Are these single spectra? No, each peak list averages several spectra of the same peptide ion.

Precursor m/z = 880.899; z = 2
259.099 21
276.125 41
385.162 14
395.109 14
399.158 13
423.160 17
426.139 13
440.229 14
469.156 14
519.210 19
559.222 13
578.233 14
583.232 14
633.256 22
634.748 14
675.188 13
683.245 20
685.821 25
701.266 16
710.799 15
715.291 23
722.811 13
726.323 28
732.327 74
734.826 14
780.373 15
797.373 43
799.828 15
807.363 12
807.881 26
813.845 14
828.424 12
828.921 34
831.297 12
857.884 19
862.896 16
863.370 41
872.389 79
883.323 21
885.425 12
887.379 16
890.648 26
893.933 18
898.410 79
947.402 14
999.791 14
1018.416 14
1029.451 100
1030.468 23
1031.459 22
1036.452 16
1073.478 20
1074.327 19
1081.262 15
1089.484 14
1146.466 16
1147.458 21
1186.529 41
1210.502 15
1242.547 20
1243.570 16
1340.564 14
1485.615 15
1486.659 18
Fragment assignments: 259.099 is b2-NH3, 276.125 is b2, 519.210 is b4, 559.222 is b5-NH3, 633.256 is b6, 685.821 is y13++, 715.291 is b7-NH3, 726.323 is y6, 732.327 is b7, 734.826 is y14-NH3++, 780.373 is y7-NH3, 797.373 is y7, 807.363 is y15++, 863.370 is b8, 872.389 is p-NH3++, 898.410 is y8, 947.402 is b9-NH3, 1018.416 is b10-NH3, 1029.451 is y9, 1030.468 is y9 13C, 1031.459 is y9 13C2, 1146.466 is b11-H2O, 1147.458 is b11-NH3, 1242.547 is y12, 1243.570 is y12 13C, 1485.615 is y14
Match: FQDQGGVMTAETGTYR 99%
Calculated monoisotopic mass: 1759.7835 Da | Explained intensity: 56% | Bonds covered: 9 of 15 | Residues whose order the peaks leave open: E11-R16

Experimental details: Sample from Zea mays. Fragmented using CID.